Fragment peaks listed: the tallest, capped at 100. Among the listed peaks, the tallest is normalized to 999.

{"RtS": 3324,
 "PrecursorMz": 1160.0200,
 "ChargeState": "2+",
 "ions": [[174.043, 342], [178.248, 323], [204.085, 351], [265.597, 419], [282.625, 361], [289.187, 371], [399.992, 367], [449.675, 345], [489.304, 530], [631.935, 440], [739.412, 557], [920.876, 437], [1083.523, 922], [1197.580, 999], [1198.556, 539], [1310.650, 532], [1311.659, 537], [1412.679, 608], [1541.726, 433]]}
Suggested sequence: SYNDGNQETLNGDATYSSLAAK
Assignment confidence: 90%
Modifications: none
Monoisotopic mass: 2318.0299 Da
Mass error: -1.9 ppm
Matched intensity: 47%
Backbone bonds with an ion: 6 of 21
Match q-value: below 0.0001
Order taken from the database: S1-T9, G12-T15, Y16-S17, S18-L19, A20-K22
Fragment annotation: 289.187: y(3), 489.304: y(5), 739.412: y(7), 1083.523: y(11), 1197.580: y(12), 1310.650: y(13), 1311.659: y(13) 13C

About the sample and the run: The sample was sourced from Homo sapiens. Conditions of this sample: material: retinal pigment epithelium, organelle-enriched fraction; clinical group: no AMD (Minnesota Grading System stage 1). Proteolysis: trypsin. The experiment used Orbitrap Fusion Lumos as its mass spectrometer.